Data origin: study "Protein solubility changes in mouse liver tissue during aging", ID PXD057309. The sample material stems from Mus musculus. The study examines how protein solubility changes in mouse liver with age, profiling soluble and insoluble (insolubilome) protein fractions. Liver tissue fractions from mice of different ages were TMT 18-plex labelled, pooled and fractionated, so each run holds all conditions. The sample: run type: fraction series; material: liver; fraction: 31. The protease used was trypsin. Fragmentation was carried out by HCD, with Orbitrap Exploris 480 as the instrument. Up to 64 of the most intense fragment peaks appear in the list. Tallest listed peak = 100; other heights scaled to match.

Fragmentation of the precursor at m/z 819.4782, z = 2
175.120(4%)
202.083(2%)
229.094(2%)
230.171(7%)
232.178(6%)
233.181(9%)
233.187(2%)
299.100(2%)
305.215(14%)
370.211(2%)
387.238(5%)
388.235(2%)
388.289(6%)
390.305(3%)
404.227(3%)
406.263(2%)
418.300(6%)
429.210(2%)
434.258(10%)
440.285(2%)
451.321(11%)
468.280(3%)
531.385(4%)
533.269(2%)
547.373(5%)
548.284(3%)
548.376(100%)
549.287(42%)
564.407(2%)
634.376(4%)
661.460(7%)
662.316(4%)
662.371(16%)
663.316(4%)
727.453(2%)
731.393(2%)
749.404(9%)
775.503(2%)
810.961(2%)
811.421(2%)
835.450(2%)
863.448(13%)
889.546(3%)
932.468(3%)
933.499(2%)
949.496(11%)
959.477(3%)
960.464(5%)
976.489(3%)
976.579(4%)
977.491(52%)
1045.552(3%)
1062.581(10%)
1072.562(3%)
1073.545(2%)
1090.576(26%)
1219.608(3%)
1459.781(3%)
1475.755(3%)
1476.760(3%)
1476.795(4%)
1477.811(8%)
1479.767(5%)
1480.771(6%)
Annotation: 451.321 [y1] | 548.376 [y2] | 661.460 [y3] | 775.503 [y4] | 889.546 [y5] | 976.579 [y6] | 434.258 [b1] | 549.287 [b2] | 662.371 [b3] | 749.404 [b4] | 863.448 [b5] | 977.491 [b6] | 1090.576 [b7] | 731.393 [b4-H2O] | 959.477 [b6-H2O] | 960.464 [b6-NH3] | 1072.562 [b7-H2O] | 1073.545 [b7-NH3] | 406.263 [a1] | 634.376 [a3] | 835.450 [a5] | 949.496 [a6] | 1062.581 [a7] | 810.961 [parent-NH3(2+)] | 202.083 [int. SN] | 229.094 [int. NN] | 429.210 [int. ISNN] | 305.215 [cleaved tag]
Top hit: [TMTpro]-EDISNNIPK[TMTpro] (very strong, 99%)
Formula: C59[13C]14H122N14[15N]4O23
Share of listed intensity explained: 73%
Protein: MKI67 FHA domain-interacting nucleolar phosphoprotein (Nifk, Q91VE6)
Position in protein: 231-239
Observed mass: 1636.942 Da